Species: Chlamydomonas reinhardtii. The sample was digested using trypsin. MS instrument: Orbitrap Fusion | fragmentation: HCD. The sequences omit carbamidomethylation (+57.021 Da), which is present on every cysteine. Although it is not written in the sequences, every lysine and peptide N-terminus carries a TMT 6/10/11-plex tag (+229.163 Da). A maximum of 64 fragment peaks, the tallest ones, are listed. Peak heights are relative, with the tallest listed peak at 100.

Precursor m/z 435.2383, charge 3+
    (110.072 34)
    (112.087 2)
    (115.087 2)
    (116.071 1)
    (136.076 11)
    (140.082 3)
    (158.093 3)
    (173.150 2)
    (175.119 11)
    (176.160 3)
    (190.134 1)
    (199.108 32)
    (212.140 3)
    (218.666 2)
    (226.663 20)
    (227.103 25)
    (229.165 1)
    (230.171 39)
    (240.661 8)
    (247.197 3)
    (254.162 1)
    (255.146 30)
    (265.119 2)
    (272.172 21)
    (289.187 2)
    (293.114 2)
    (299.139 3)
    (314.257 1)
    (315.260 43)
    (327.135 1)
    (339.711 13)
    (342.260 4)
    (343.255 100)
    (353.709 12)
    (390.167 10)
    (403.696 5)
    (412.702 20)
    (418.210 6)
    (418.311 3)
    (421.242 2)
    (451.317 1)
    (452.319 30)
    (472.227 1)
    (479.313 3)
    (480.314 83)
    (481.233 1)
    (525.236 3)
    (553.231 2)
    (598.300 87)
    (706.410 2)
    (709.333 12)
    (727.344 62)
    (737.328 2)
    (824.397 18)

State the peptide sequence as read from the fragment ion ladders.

The precursor m/z of 435.2383 at charge 3+ translates to a neutral mass of 1302.693 Da.

y series, C-terminal end first, starting from the mass of water plus a proton (19.018):
y1 175.119: +156.101 = R
y2 272.172: +97.053 = P
y4 598.300: +326.128 = maybe Y + Y
y5 727.344: +129.044 = E
y6 824.397: +97.053 = P
Mass difference, last y ion to MH+: 479.30 = a mass that would fit H + L/I, after taking off the terminal +229.16

Here is the b series, read from the N-terminus and starting from a proton (1.007):
b1 343.255: +342.248 = L/I with the terminal +229.16
b2 480.314: +137.059 = H
b4 706.410: +226.096 = a mass that would fit E + P

Together the steps give LHPE[gap 326.128]PR, with each open stretch written as its mass. L = Leu or Ile.

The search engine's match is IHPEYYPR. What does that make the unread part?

The gap of 326.128 is YY, calculated 326.127.
Whole peptide: calculated 1302.692 Da, measured 1302.693.

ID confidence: confident
Identified fragments: imm. H at 110.072, imm. R-NH3 at 112.087, imm. Y at 136.076, y1-NH3 at 158.093, y1 at 175.119, internal PE-CO at 199.108, internal PE at 227.103, cleaved tag at 230.171, b2++ at 240.661, y2-H2O at 254.162, y2-NH3 at 255.146, internal EY-CO at 265.119, y2 at 272.172, b3++ at 289.187, internal EY at 293.114, internal YY-CO at 299.139, a1 at 315.260, internal YY at 327.135, b1 at 343.255, b4++ at 353.709, internal PEY at 390.167, y6-H2O++ at 403.696, y6++ at 412.702, y3-NH3 at 418.210, a2 at 452.319, y7-H2O++ at 472.227, b2 at 480.314, y7++ at 481.233, internal PEYY at 553.231, y4 at 598.300, b4 at 706.410, y5-H2O at 709.333, y5 at 727.344, y6 at 824.397